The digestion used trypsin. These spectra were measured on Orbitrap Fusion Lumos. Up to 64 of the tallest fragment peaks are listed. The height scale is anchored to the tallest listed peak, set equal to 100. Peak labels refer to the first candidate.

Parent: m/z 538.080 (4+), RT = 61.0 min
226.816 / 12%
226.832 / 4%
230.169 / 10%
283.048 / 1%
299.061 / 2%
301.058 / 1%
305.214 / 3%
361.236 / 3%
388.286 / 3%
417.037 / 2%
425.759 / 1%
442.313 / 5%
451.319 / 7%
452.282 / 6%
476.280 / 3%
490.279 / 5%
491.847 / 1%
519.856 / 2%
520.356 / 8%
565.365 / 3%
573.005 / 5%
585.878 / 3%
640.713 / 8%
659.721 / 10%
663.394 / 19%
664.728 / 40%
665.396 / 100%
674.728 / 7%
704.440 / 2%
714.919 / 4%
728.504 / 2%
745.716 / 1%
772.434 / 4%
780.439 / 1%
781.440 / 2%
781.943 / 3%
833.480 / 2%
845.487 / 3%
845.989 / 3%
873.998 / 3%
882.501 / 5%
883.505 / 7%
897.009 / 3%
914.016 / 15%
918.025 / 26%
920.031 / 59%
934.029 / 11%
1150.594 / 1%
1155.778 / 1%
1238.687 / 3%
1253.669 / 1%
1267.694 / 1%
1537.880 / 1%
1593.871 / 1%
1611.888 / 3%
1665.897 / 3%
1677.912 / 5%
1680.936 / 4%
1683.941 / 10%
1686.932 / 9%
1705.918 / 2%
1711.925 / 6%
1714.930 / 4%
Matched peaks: {"y_1": 451.319, "y_2²⁺": 442.313, "y_3²⁺": 491.847, "y_4²⁺": 520.356, "y_5²⁺": 585.878, "y_7²⁺": 714.919, "b_1": 452.282, "b_2": 565.365, "b_3²⁺": 361.236, "b_4²⁺": 425.759, "b_5²⁺": 490.279, "b_3-NH3": 704.440, "b_4-NH3": 833.480, "b_7-NH3": 1150.594, "intact tag": 305.214}
First choice: [TMTpro]-FLREEMGVK[TMTpro]K[TMTpro]
Chance of being right: 0.90
Calculated monoisotopic mass: 2148.2911 Da | Bond coverage: 9 of 9 | Observed mass: 2148.291 Da | Stretches of unproven order: none